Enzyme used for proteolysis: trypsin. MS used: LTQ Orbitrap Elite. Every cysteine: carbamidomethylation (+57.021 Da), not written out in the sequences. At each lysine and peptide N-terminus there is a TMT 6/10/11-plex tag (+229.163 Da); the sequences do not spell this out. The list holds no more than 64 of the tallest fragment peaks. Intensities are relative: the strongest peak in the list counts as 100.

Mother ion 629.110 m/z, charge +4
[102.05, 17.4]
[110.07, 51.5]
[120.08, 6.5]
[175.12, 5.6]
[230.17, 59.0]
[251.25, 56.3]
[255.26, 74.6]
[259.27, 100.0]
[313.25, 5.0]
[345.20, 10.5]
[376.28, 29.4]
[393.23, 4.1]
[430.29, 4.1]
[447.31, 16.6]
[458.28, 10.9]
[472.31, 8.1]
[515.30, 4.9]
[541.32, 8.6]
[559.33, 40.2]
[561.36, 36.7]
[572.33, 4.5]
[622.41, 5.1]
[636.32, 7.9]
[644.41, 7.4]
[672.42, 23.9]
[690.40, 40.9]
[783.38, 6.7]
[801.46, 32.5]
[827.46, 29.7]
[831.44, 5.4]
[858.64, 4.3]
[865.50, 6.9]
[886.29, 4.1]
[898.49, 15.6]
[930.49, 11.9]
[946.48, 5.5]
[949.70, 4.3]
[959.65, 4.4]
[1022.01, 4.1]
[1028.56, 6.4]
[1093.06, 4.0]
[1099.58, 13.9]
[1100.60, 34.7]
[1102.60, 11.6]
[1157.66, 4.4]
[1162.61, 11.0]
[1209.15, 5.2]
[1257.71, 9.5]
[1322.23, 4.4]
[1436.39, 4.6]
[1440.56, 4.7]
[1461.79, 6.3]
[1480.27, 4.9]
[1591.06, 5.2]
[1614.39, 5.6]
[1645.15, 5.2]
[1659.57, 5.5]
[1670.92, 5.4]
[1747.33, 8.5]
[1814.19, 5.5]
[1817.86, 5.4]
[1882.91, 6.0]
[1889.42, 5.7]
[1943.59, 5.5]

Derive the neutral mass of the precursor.
2512.411 Da, from (m/z − 1.00728) × 4.

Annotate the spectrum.
376.28 = y1, 447.31 = y2, 561.36 = y3, 690.40 = y4, 827.46 = y5, 898.49 = y6, 345.20 = b1, 458.28 = b2, 559.33 = b3, 672.42 = b4, 801.46 = b5, 930.49 = b6, 541.32 = b3-H2O, 430.29 = a2, 102.05 = imm E, 110.07 = imm H, 230.17 = tag ion

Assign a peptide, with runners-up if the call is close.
{"DLTIEETNKLAHENAK": 0.99}